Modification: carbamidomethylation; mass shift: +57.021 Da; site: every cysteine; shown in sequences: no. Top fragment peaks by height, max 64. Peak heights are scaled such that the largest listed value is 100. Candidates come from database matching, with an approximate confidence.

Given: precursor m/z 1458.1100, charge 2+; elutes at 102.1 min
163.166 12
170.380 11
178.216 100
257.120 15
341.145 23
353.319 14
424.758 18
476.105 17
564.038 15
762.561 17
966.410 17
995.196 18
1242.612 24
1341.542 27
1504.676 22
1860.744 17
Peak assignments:
1341.542  y12
341.145  b4-NH3
1860.744  y17
First choice: QSAALDPADWPDGSYPTFDGSSNCNSR
Match confidence: 0.60

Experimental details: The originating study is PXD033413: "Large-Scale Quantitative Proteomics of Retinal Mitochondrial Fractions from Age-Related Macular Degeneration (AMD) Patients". The sample originates from Homo sapiens. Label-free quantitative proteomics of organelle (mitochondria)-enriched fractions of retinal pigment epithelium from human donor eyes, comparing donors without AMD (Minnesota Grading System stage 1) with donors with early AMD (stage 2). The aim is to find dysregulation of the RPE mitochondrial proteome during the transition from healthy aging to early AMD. Sample details: material: retinal pigment epithelium, organelle-enriched fraction; clinical group: no AMD (Minnesota Grading System stage 1). Digestion protease: trypsin. Note that the instrument was Orbitrap Fusion Lumos.